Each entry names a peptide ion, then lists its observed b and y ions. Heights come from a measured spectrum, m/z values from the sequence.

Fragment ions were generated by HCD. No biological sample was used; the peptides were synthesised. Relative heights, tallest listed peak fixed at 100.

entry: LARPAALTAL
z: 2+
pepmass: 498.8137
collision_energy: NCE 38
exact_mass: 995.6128
mz: [132.102, 185.128, 203.139, 255.163, 290.682, 304.187, 341.230, 347.224, 397.748, 433.266, 438.282, 442.272, 509.319, 580.357, 656.398, 693.441, 794.488, 812.499, 865.525, 883.536]
intensity: [53, 5, 36, 2, 7, 2, 31, 2, 6, 1, 1, 1, 14, 100, 1, 48, 23, 1, 9, 1]
ion: ["y1", "b2", "y2", "b5²⁺", "b6²⁺", "y3", "b3", "b7²⁺", "b8²⁺", "b9²⁺", "b4", "y9²⁺", "b5", "b6", "y7", "b7", "b8", "y8", "b9", "y9"]

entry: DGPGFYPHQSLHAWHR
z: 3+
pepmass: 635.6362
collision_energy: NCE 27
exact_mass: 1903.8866
mz: [173.056, 175.119, 270.108, 285.151, 312.178, 327.130, 353.680, 410.222, 453.738, 474.198, 498.257, 517.768, 569.294, 586.297, 634.823, 637.262, 668.807, 704.326, 706.353, 716.355, 789.889, 818.400, 865.895, 866.926, 871.373, 906.469, 1034.528, 1171.587, 1199.548, 1268.640]
intensity: [3, 7, 3, 1, 2, 8, 5, 1, 1, 12, 6, 4, 11, 31, 100, 6, 1, 1, 8, 56, 20, 36, 1, 10, 1, 6, 5, 1, 1, 2]
ion: ["b2", "y1", "b3", "y4²⁺", "y2", "b4", "y5²⁺", "y6²⁺", "y7²⁺", "b5", "y3", "y8²⁺", "y4", "y9²⁺", "y10²⁺", "b6", "b12²⁺", "b13²⁺", "y5", "y11²⁺", "y12²⁺", "y13²⁺", "b15²⁺", "y14²⁺", "b8", "y7", "y8", "y9", "b11", "y10"]

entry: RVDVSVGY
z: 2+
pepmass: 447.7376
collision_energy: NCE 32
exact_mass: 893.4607
mz: [182.081, 239.103, 256.177, 338.171, 371.204, 470.272, 557.304, 656.373, 713.394]
intensity: [100, 74, 1, 1, 29, 17, 89, 50, 58]
ion: ["y1", "y2", "b2", "y3", "b3", "b4", "b5", "b6", "b7"]

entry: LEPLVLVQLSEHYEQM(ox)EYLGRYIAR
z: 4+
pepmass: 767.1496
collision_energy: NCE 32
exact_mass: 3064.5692
mz: [175.119, 243.134, 340.187, 506.290, 552.339, 615.630, 658.644, 687.655, 708.359, 725.349, 761.419, 768.036, 772.880, 801.058, 838.753, 854.412, 871.776, 909.471, 922.941, 941.821, 987.462, 1030.978, 1087.520, 1151.550, 1201.084, 1257.626, 1307.160]
intensity: [15, 67, 6, 5, 4, 13, 5, 10, 11, 23, 5, 31, 13, 68, 100, 37, 95, 30, 27, 36, 16, 51, 43, 58, 30, 21, 5]
ion: ["y1", "b2", "b3", "y8²⁺", "b5", "y14³⁺", "y15³⁺", "y16³⁺", "y11²⁺", "y17³⁺", "b13²⁺", "y18³⁺", "y12²⁺", "y19³⁺", "y20³⁺", "y13²⁺", "y21³⁺", "y22³⁺", "y14²⁺", "y23³⁺", "y15²⁺", "y16²⁺", "y17²⁺", "y18²⁺", "y19²⁺", "y20²⁺", "y21²⁺"]

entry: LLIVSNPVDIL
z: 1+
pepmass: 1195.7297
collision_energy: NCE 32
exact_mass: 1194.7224
mz: [227.175, 340.259, 439.328, 526.360, 556.334, 951.551]
intensity: [100, 90, 29, 12, 72, 10]
ion: ["b2", "b3", "b4", "b5", "y5", "b9"]